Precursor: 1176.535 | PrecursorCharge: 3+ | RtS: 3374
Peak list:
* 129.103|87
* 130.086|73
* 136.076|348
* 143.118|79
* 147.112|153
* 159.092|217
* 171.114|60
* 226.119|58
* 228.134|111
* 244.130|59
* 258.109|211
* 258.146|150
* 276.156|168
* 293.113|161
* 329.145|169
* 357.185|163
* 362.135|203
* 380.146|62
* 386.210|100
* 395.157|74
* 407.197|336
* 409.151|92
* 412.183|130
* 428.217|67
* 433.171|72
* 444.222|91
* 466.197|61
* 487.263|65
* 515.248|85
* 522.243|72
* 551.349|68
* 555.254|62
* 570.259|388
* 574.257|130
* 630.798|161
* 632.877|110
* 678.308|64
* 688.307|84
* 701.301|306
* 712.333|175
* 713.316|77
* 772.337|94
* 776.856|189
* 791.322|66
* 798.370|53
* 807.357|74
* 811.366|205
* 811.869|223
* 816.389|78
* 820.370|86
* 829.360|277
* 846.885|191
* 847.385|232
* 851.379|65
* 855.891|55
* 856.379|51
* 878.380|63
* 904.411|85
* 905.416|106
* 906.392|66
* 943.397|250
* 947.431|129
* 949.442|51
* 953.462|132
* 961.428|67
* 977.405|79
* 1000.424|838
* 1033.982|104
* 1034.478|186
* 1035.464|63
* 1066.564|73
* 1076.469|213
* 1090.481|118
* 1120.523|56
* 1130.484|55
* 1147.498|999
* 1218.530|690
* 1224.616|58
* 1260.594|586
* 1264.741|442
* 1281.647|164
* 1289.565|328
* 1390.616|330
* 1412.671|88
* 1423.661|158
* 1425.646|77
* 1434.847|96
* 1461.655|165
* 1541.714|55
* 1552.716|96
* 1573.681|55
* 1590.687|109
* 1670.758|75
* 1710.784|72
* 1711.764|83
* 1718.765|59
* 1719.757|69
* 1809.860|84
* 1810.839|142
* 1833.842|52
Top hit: AVWSEDKMEALYESAVQEATAAFGNGAMYMEK (confidence 99%)
Chemical formula: C154H231N37O52S3; Backbone bonds with an ion: 26 of 31; From protein: Biotin carboxylase (Celly_1266, F0RGR5); Organism: Cellulophaga lytica; Order not shown by the fragments: A1-V2, W3-S4, E5-K7, A22-F23
Peak labels:
| m/z | ion |
|---|---|
| 1147.50 | b(10) |
| 1000.42 | y(9) |
| 1218.53 | y(11) |
| 1260.59 | b(11) |
| 570.26 | y(4) |
| 136.08 | imm. Y |
| 407.20 | y(3) |
| 1390.62 | y(13) |
| 1289.57 | y(12) |
| 701.30 | y(5) |
| 829.36 | y(7) |
| 943.40 | y(8) |
| 847.39 | b(15)-NH3²⁺ |
| 811.87 | b(14)-NH3²⁺ |
| 159.09 | imm. W |
| 1076.47 | b(9) |
| 258.11 | int(QE) |
| 811.37 | b(14)-H2O²⁺ |
| 362.14 | int(YES-H2O) |
| 846.89 | b(15)-H2O²⁺ |
| 776.86 | b(13)²⁺ |
| 1034.48 | b(18)²⁺ 13C |
| 712.33 | b(12)²⁺ |
| 329.15 | int(QEA) |
| 276.16 | y(2) |
| 1461.66 | y(14) |
| 293.11 | int(YE) |
| 630.80 | b(11)²⁺ |
| 1423.66 | b(12) |
| 147.11 | y(1) |
| 258.15 | y(2)-H2O |
| 574.26 | b(10)²⁺ |
| 947.43 | b(8) |
| 228.13 | int(VQ) |
| 1590.69 | y(15) |
| 905.42 | b(16)²⁺ |
| 1033.98 | b(18)²⁺ |
| 1552.72 | b(13) |
| 772.34 | y(6) |
| 444.22 | b(4) |
| 129.10 | y(1)-H2O |
| 820.37 | b(14)²⁺ |
| 1809.86 | b(16) |
| 143.12 | a(2) |
| 816.39 | b(7) |
| 130.09 | y(1)-NH3 |
| 1710.78 | b(15) |
| 1719.76 | y(31)-H2O²⁺ |
| 428.22 | int(AVQE) |
| 851.38 | y(16)-NH3²⁺ |
| 380.15 | int(YES) |
| 555.25 | b(5)-H2O |
| 171.11 | b(2) |
| 1718.77 | y(16) |
| 244.13 | int(DK) |
| 1130.48 | b(10)-NH3 |
| 1573.68 | y(15)-NH3 |
| 855.89 | b(15)²⁺ |
| 798.37 | b(7)-H2O |

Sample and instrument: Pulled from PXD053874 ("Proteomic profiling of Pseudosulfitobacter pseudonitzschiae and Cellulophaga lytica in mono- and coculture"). The study covers Cellulophaga lytica and Pseudosulfitobacter pseudonitzschiae. Experimental condition: material: cells from agar colonies; medium: RMAR agar (1.2% agar). Digestion protease: trypsin. Fragmentation by HCD; spectra measured on Orbitrap Exploris 480.